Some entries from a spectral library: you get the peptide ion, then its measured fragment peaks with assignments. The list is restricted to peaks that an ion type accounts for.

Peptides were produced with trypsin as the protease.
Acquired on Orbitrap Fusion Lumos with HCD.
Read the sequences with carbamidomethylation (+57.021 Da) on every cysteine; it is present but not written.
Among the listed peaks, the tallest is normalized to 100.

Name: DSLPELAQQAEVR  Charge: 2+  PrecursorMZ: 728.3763
(173.129,5) <internal SL-28>
(175.118,10) <y1>
(183.114,5) <internal SL-18>
(199.108,16) <internal PE-28>
(201.087,5) <internal AE>
(201.123,9) <internal SL>
(203.066,9) <b2>
(227.102,44) <internal PE>
(229.118,7) <internal EV>
(274.187,10) <y2>
(298.139,15) <b3-18>
(340.186,16) <internal LPE>
(474.266,15) <y4>
(570.803,60) <y10(2+)>
(602.325,14) <y5>
(627.342,6) <y11(2+)>
(730.383,32) <y6>
(801.420,42) <y7>
(914.504,32) <y8>
(1043.544,23) <y9>
(1140.598,100) <y10>
Estimated confidence: 0.99